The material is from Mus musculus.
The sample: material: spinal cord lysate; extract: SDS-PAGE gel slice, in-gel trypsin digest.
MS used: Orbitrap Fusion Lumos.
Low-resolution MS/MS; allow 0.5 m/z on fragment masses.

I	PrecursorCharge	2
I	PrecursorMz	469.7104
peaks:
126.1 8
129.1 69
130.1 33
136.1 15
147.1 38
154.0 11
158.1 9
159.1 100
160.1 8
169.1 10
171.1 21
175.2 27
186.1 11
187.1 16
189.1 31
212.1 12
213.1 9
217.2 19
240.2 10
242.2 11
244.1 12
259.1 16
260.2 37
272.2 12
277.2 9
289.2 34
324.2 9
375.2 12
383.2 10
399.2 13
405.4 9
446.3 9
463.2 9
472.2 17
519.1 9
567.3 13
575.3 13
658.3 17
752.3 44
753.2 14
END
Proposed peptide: SEM[+15.9949]EADIK
Estimated confidence: 99%
Not ruled out: -
Molecular formula: C37H63N9O17S
Precursor mass error: -0.0 ppm
Matched intensity: 30%
Cleavages seen: 6 of 7
From protein: Protein PALS2 (Pals2, Q9JLB0)
Residues: 406-413
Organism: Mus musculus
Neutral mass: 937.406 Da
Residues whose order the peaks leave open: S1-E2
Identified fragments: 129.1 -> y1-H2O+, 147.1 -> y1+, 189.1 -> a2+, 217.2 -> b2+, 242.2 -> y2-H2O+, 260.2 -> y2+, 375.2 -> y3+, 446.3 -> y4+, 575.3 -> y5+